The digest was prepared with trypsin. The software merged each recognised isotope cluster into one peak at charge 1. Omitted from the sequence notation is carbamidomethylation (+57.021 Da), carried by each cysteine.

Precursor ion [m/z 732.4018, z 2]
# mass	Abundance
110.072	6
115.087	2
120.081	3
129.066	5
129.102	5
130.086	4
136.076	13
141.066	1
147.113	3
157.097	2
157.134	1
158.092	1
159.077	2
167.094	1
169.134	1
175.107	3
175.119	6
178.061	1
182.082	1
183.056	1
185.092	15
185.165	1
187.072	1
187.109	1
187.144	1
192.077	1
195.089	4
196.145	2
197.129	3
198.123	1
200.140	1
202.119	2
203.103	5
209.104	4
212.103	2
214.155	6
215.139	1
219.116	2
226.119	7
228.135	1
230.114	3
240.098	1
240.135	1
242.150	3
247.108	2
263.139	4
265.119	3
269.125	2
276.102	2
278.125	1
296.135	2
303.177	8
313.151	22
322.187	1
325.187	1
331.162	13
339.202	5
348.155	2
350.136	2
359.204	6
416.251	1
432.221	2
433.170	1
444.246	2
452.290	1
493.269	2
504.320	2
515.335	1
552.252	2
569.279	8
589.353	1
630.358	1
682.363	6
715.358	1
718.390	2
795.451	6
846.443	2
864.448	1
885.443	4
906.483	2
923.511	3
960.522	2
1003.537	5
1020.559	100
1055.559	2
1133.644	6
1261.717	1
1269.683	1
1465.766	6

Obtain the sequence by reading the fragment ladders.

Taking the precursor at m/z 732.4018 with its charge of 2+, we get a neutral mass of 1462.789 Da.

y ions: C-terminus first, starting mass water plus a proton (19.018):
y1 175.119: +156.101 = R
y2 303.177: +128.058 = Q
y3 432.221: +129.044 = E
y4 569.279: +137.058 = H
y5 682.363: +113.084 = L/I
y6 795.451: +113.088 = L/I
y7 923.511: +128.060 = Q
y8 1020.559: +97.048 = P
y9 1133.644: +113.085 = L/I
Gap from the last y ion to MH+: 330.15 = an unresolved gap

Start at 1.007 (a proton) and follow the b series from the N-terminus:
b2 203.103: +202.096 = possibly A + M, or T + T
b3 331.162: +128.059 = Q
b4 444.246: +113.084 = L/I

These steps get as far as [gap 202.096]QLPQLLHEQR, leaving the gaps open. Leu and Ile weigh the same, so both are written L.

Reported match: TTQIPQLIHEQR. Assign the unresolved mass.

Gap 202.096 -> TT (202.095)
Calculated mass 1462.789 Da; observed 1462.789 Da.

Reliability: confident, 99%
Annotation: 175.119 is y1 | 303.177 is y2 | 432.221 is y3 | 569.279 is y4 | 682.363 is y5 | 795.451 is y6 | 923.511 is y7 | 1020.559 is y8 | 1133.644 is y9 | 203.103 is b2 | 331.162 is b3 | 444.246 is b4 | 158.092 is y1-17 | 552.252 is y4-17 | 906.483 is y7-17 | 1003.537 is y8-17 | 185.092 is b2-18 | 313.151 is b3-18 | 175.107 is a2 | 416.251 is a4 | 198.123 is PQ-28 internal | 202.119 is TQ-28 internal | 212.103 is TQ-18 internal | 214.155 is QI-28 internal | 226.119 is PQ internal | 230.114 is TQ internal | 242.150 is QI internal | 339.202 is QIP internal | 452.290 is IPQL internal | 718.390 is PQLIHE internal | 110.072 is Imm-H